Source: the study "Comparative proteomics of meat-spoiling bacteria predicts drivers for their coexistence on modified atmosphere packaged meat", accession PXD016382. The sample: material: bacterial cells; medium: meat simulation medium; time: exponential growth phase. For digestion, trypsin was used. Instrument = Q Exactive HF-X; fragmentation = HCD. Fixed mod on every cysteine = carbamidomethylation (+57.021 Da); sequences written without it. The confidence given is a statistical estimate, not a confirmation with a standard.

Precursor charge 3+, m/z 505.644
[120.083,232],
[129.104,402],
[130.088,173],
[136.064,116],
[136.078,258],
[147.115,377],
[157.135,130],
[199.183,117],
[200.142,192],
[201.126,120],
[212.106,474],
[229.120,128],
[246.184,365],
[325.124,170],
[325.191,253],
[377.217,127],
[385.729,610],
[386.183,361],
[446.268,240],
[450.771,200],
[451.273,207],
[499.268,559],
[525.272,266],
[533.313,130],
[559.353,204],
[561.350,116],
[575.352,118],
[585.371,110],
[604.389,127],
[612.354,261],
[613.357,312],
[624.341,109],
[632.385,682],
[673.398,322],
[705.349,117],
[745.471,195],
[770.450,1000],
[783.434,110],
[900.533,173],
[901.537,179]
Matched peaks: 129.104 -> y(1)-H2O, 130.088 -> y(1)-NH3, 136.078 -> Y immonium, 147.115 -> y(1), 201.126 -> internal-EV-CO, 212.106 -> internal-PN, 229.120 -> internal-EV, 246.184 -> y(2), 325.191 -> internal-LPN, 377.217 -> y(7)-NH3++, 385.729 -> y(7)++, 446.268 -> y(4), 525.272 -> internal-PNLAE, 559.353 -> y(5), 561.350 -> b(5), 604.389 -> a(6), 624.341 -> internal-PNLAEV, 632.385 -> b(6), 673.398 -> y(6), 745.471 -> b(7), 770.450 -> y(7)
Sequence: GKLVYALPNLAEVK, 0.99
Mods: none; Chemical formula: C71H119N17O19; Calculated mass: 1513.8868 Da; Backbone bonds with an ion: 8 of 13; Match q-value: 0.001; Protein match: Nicotinate phosphoribosyltransferase (RAK27_09005, A0AAW9K3K9); Location: 424-437; Species: Carnobacterium maltaromaticum; Measured neutral mass: 1513.910 Da; Order not fixed by the main ion series: G1-Y5, A11-E12